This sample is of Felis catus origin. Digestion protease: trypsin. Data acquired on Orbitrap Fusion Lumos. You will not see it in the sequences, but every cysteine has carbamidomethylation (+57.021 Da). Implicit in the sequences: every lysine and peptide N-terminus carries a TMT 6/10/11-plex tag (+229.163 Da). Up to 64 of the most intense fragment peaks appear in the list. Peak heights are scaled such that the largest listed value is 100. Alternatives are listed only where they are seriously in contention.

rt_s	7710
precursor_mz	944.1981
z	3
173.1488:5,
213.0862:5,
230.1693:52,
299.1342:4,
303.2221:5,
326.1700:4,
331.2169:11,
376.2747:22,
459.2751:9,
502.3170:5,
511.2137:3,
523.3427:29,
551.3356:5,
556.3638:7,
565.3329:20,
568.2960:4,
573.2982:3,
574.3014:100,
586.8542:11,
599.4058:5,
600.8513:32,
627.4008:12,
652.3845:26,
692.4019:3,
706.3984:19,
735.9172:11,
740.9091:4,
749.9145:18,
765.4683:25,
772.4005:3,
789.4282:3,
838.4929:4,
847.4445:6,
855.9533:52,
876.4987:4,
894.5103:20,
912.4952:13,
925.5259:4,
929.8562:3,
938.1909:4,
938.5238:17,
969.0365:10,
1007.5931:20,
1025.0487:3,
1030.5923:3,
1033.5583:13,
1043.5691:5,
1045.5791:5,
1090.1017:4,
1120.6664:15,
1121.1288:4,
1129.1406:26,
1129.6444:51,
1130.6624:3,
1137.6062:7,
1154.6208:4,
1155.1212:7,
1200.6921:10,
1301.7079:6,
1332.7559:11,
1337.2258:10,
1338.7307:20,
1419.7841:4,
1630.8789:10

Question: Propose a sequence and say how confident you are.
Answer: TQDPTKAPNSPDILEIEFK - 99%

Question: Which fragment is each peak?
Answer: 376.2747 = y1; 523.3427 = y2; 652.3845 = y3; 765.4683 = y4; 894.5103 = y5; 1007.5931 = y6; 1332.7559 = y9; 1419.7841 = y10; 1630.8789 = y12; 1129.1406 = y16 2+; 331.2169 = b1; 459.2751 = b2; 574.3014 = b3; 772.4005 = b5; 565.3329 = b6 2+; 1200.6921 = b7; 600.8513 = b7 2+; 706.3984 = b9 2+; 749.9145 = b10 2+; 855.9533 = b12 2+; 912.4952 = b13 2+; 969.0365 = b14 2+; 1033.5583 = b15 2+; 1090.1017 = b16 2+; 1154.6208 = b17 2+; 876.4987 = y5-H2O; 740.9091 = b10-H2O 2+; 789.4282 = b11-H2O 2+; 847.4445 = b12-NH3 2+; 1025.0487 = b15-NH3 2+; 303.2221 = a1; 938.1909 = precursor-H2O 3+; 938.5238 = precursor-NH3 3+; 213.0862 = int DP; 299.1342 = int PNS; 326.1700 = int PDI; 511.2137 = int PNSPD; 556.3638 = int PTK; 568.2960 = int PDILE; 627.4008 = int PTKA; 838.4929 = int PTKAPN; 230.1693 = whole tag; 1129.6444 = y16 2+ isotope; 1155.1212 = b17 2+ isotope

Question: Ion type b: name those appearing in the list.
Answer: b1, b2, b3, b5, b6, b7, b9, b10, b12, b13, b14, b15, b16 and b17.

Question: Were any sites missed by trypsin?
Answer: Missed cleavages: 1; C-terminal to K6.

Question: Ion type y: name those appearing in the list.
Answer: y1, y2, y3, y4, y5, y6, y9, y10, y12 and y16.

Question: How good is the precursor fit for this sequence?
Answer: The theoretical m/z is 944.1984, which gives an error of -0.3 ppm.